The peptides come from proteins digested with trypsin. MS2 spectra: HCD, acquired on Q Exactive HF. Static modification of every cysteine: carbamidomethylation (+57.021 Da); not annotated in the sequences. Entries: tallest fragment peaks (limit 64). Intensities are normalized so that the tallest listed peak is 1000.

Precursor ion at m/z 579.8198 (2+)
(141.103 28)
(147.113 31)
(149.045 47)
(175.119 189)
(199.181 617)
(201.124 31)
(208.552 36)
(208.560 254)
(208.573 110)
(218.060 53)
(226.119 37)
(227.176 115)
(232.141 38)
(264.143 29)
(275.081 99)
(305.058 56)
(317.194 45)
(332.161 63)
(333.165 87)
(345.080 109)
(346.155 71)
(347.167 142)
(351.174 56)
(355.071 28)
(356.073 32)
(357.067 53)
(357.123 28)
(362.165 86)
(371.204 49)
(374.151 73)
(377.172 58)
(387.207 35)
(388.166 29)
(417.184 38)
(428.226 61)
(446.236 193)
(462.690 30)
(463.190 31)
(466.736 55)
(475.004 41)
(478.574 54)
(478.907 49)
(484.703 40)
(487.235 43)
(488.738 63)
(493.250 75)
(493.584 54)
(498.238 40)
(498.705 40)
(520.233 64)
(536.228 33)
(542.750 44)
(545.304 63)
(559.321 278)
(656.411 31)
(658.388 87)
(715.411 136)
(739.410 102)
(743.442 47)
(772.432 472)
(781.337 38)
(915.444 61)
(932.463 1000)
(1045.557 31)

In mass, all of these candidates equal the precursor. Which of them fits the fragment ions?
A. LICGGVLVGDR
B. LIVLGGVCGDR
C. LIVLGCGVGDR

A, namely LICGGVLVGDR.

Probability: 0.99
Fragment annotation:
- y1, 175.119
- y3, 347.167
- y4, 446.236
- y5, 559.321
- y6, 658.388
- y7, 715.411
- y8, 772.432
- y9, 932.463
- y9++, 466.736
- y10, 1045.557
- b2, 227.176
- b3, 387.207
- y4-H2O, 428.226
- y9-NH3, 915.444
- a2, 199.181
- int. CG, 218.060
- int. CGG, 275.081
- int. CGGV, 374.151
- int. ICGG, 388.166